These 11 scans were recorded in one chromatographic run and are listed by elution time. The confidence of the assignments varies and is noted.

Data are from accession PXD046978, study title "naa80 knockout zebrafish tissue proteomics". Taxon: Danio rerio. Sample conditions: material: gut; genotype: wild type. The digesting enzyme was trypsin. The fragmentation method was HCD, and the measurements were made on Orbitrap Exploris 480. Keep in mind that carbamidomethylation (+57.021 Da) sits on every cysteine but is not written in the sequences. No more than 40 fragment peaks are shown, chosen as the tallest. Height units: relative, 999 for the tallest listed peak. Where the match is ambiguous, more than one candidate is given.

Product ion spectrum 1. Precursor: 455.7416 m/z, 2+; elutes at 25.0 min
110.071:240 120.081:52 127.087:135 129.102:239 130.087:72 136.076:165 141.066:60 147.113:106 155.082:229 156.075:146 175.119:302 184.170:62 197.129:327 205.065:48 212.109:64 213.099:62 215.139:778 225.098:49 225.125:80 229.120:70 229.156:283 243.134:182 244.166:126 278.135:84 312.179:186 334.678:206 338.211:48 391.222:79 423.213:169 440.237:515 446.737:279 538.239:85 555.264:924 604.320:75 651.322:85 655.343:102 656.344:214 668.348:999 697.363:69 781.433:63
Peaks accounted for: y1 +R = 175.12; y2 +H = 312.18; y3 +Q = 440.24; y4 +D = 555.26; y4^2 = 278.14; y5 +L = 668.35; y5^2 = 334.68; y6 +L = 781.43; y6^2 = 391.22; b2 +EL = 243.13; y3-17 = 423.21; y4-17 = 538.24; y5-17 = 651.32; b2-18 = 225.13; b3-18 = 338.21; a2 = 215.14; p-18^2 = 446.74; int(LD) = 229.12; Imm-H = 110.07
Proposed peptides:
- ELLDQHR	99%

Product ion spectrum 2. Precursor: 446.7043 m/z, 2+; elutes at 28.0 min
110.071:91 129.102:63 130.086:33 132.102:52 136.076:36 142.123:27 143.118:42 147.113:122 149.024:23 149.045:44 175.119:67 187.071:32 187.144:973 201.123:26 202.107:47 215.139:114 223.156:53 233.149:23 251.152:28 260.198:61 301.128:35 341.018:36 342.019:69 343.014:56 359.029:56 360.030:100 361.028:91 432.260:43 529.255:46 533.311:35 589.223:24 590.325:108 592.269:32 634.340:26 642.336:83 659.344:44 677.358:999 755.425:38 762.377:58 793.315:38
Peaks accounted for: y1 +I = 132.10; y2 +T = 233.15; y5 +QCA = 592.27; b2 +YH = 301.13; b4 +QC = 589.22; y2-18 = 215.14; Imm-H = 110.07; Imm-Y = 136.08
Proposed peptides:
- YHQCATI	65%
- something else	35%

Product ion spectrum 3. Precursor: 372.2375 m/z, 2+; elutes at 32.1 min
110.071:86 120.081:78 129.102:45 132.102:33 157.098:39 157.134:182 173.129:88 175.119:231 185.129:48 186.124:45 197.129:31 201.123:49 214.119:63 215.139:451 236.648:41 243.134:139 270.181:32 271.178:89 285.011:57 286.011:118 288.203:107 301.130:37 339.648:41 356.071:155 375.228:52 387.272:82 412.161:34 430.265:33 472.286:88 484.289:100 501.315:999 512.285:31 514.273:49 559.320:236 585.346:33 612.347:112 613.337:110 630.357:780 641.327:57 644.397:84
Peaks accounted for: nothing assigned
Proposed peptides: unknown

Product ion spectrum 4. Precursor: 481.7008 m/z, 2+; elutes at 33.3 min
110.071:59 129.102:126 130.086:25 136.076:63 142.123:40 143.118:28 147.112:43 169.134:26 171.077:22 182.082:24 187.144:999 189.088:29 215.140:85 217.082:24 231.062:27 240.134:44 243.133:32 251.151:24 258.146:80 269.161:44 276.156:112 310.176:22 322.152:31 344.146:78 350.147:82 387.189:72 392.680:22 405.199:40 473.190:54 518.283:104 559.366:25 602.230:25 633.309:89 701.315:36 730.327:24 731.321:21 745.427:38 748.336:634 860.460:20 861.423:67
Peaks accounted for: y1 +Y = 182.08; y2 +K = 310.18; y5 +FDE = 701.32; p-17^2 = 473.19; Imm-Y = 136.08
Proposed peptides:
- GGM[Oxidation]FDEKY	55%
- something else	45%

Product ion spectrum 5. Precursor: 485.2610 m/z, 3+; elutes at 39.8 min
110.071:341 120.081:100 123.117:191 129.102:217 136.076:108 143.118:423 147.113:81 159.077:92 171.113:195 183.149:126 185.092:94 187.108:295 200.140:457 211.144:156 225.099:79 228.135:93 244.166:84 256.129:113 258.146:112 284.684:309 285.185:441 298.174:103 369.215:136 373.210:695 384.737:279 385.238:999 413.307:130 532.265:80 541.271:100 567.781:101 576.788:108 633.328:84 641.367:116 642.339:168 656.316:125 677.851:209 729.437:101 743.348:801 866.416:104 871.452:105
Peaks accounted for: y13^2 = 642.34; y14^2 +A = 677.85; b2 +VA = 171.11; b3 +G = 228.14; b9 = 871.45; y13-18^2 = 633.33; a2 = 143.12; a3 = 200.14; int(SGL) = 258.15; Imm-H = 110.07
Proposed peptides:
- VAGASEKDIVHSGLA	75%
- something else	25%

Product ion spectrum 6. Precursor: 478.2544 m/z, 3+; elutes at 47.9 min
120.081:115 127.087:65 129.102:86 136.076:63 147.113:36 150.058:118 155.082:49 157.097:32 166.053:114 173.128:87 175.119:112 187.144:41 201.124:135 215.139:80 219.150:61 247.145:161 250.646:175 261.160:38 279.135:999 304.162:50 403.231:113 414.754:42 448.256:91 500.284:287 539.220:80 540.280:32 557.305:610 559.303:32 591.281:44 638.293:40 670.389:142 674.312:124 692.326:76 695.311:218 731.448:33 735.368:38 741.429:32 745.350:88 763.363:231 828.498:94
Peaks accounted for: y1 +R = 175.12; y2 +E = 304.16; y3 +V = 403.23; y4 +P = 500.28; y4^2 = 250.65; y5 +G = 557.31; y6 +L = 670.39; y7 +A = 741.43; b5 = 591.28; b6 +T = 692.33; b7 +A = 763.36; y5-17 = 540.28; b6-18 = 674.31; b7-18 = 745.35; a7 = 735.37; int(GP-28) = 127.09; int(GP) = 155.08; Imm-F = 120.08
Proposed peptides:
- KEEFGTALGPVER	99%

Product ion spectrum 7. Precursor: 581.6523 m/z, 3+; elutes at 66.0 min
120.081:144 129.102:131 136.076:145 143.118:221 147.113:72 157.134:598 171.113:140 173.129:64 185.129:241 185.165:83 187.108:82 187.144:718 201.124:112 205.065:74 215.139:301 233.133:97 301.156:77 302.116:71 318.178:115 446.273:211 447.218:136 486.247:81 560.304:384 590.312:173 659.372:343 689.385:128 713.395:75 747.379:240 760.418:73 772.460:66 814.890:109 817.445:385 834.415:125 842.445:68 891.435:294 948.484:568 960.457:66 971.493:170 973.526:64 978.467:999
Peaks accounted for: y1 +K = 147.11; y3 +NG = 318.18; y4 +E = 447.22; y5 +I = 560.30; y6 +V = 659.37; y7 +I = 772.46; b6 = 713.40; b7 +E = 842.45; b8 +E = 971.49; b8^2 = 486.25; y1-18 = 129.10; y2-17 = 187.11; a2 = 233.13
Proposed peptides:
- M[Oxidation]LNKPIEEIVIENGK	98%

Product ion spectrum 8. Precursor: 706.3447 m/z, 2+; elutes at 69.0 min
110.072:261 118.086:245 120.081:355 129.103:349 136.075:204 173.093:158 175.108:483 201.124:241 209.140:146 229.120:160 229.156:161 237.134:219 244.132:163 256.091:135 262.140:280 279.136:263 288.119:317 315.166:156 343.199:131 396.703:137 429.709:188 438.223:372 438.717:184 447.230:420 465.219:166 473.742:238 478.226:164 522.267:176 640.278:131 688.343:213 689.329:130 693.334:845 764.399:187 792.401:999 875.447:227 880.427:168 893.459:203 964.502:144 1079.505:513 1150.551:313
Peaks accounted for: y1 +V = 118.09; y2 +G = 175.11; y3 +S = 262.14; b2 +HV = 237.13; b5 +GDL = 522.27; b7 +GN = 693.33; b8 +V = 792.40; b8^2 = 396.70; b9 +T = 893.46; b9^2 = 447.23; b11 +AD = 1079.51; b12 +A = 1150.55; y3-18 = 244.13; y4-18 = 315.17; b9-18 = 875.45; b9-18^2 = 438.22; b9-17^2 = 438.72; b10-18^2 = 473.74; a2 = 209.14; int(TA) = 173.09; int(VT) = 201.12; int(DL) = 229.12; int(TAD) = 288.12; Imm-H = 110.07
Proposed peptides:
- HVGDLGNVTADASGV	99%

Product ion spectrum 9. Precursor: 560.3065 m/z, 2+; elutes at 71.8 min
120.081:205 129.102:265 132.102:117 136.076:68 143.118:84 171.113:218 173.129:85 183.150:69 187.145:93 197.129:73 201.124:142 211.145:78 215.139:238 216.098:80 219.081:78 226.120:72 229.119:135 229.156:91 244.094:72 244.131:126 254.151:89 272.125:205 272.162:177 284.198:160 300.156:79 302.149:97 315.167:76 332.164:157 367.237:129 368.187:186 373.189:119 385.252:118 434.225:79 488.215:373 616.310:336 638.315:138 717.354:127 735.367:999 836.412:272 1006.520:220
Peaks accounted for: y4 = 434.23; y6 +GF = 638.32; y7 +P = 735.37; y7^2 = 368.19; y8 +T = 836.41; y10 +GL = 1006.52; b2 +LG = 171.11; b3 +L = 284.20; y7-18 = 717.35; b4-18 = 367.24; a2 = 143.12; int(LT-28) = 187.15; int(LT-18) = 197.13; int(LT) = 215.14; int(DK) = 244.13; int(GLT-18) = 254.15; int(GLT) = 272.16; int(PGF) = 302.15; int(ADK) = 315.17; int(PGFA) = 373.19; int(PGFAD) = 488.22; int(PGFADK) = 616.31; Imm-F = 120.08
Proposed peptides:
- LGLTPGFADKT	99%

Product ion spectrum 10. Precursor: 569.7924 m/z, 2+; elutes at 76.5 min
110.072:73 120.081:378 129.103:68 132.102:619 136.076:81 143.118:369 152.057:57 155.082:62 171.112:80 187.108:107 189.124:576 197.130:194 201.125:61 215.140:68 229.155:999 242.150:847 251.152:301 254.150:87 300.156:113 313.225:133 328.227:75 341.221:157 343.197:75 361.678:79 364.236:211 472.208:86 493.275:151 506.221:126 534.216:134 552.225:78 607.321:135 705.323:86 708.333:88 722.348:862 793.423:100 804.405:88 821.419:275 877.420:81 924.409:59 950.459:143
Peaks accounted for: y1 +L = 132.10; y2 +G = 189.12; b2 +LH = 251.15; b3 +L = 364.24; b4 +E = 493.28; b5 +N = 607.32; b6 +D = 722.35; b6^2 = 361.68; b7 +V = 821.42; b8 +E = 950.46; y2-18 = 171.11; y3-18 = 300.16; b6-17 = 705.32; a7 = 793.42; int(LEND) = 472.21; Imm-H = 110.07
Proposed peptides:
- LHLENDVEGL	99%

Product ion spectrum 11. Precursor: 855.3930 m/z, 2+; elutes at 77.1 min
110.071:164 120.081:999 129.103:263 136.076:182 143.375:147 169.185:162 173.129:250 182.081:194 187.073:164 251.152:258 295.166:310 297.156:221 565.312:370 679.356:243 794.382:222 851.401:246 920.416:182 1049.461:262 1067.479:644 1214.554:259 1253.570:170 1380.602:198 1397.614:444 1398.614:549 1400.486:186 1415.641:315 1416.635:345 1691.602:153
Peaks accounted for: y7 = 920.42; y8 +E = 1049.46
Proposed peptides:
- KDEVSTEDLDKNCR at M+1	60%
- something else	40%